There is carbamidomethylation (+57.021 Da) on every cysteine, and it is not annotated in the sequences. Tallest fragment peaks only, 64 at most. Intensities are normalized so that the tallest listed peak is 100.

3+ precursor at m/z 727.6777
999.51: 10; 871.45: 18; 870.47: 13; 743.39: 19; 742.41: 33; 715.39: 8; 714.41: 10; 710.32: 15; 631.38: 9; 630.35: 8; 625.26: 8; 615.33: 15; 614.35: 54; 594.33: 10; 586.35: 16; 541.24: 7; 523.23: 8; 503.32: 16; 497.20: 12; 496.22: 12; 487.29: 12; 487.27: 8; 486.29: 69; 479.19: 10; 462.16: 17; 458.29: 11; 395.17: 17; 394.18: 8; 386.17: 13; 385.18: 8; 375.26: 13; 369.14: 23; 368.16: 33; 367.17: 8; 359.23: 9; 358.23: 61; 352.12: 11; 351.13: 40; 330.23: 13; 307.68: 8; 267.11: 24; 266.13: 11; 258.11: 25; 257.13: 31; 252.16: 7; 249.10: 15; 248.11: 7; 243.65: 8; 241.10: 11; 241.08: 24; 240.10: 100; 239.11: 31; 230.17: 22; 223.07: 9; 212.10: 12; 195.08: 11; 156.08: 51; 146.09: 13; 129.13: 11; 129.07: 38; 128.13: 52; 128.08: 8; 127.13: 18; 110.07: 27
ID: no peptide assigned
Measured neutral mass: 2180.011 Da

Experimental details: The sample was taken from Mus musculus. Expect fragment mass errors of up to 0.5 m/z.